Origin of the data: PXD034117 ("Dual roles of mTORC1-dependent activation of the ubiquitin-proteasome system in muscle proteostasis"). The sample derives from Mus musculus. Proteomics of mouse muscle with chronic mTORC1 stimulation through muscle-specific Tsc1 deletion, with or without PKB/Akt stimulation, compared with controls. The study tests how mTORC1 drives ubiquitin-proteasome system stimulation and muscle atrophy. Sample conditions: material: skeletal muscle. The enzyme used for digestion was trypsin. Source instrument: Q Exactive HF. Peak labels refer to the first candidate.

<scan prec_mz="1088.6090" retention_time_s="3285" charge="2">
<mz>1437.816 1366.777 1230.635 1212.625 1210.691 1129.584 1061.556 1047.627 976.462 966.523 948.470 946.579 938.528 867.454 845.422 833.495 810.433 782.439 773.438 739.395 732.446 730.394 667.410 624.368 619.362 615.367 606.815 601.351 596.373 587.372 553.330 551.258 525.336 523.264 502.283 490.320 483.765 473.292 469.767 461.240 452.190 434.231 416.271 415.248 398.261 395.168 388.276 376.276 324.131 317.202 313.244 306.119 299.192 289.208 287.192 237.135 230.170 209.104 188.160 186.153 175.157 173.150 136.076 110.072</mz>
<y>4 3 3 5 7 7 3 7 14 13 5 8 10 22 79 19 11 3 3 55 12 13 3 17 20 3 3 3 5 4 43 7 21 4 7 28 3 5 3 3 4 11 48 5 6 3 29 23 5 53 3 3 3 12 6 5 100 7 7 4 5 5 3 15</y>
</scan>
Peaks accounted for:
m/z 376.276: y1
m/z 490.320: y2
m/z 619.362: y3
m/z 732.446: y4
m/z 833.495: y5
m/z 946.579: y6
m/z 1047.627: y7
m/z 1210.691: y8
m/z 1366.777: y10
m/z 1437.816: y11
m/z 317.202: b1
m/z 416.271: b2
m/z 553.330: b3
m/z 624.368: b4
m/z 739.395: b5
m/z 810.433: b6
m/z 867.454: b7
m/z 966.523: b8
m/z 483.765: b8^2
m/z 1129.584: b9
m/z 1230.635: b10
m/z 473.292: y2-NH3
m/z 601.351: y3-H2O
m/z 398.261: b2-H2O
m/z 1212.625: b10-H2O
m/z 606.815: b10-H2O^2
m/z 289.208: a1
m/z 388.276: a2
m/z 525.336: a3
m/z 596.373: a4
m/z 782.439: a6
m/z 938.528: a8
m/z 209.104: int. HA
m/z 237.135: int. VH
m/z 324.131: int. HAD
m/z 395.168: int. HADA
m/z 110.072: imm. H
m/z 136.076: imm. Y
m/z 230.170: intact tag
ID: [+229.1629]-SVHADAGVYTITLENK[+229.1629]
Confidence in the match: 99%
Other possibilities: none close
Chemical formula: C91[13C]8H160N22[15N]2O30 | Intensity explained: 76% | Bond coverage: 15 of 15 | Protein match: Titin (Ttn, A2ASS6) | Position in protein: 16238-16253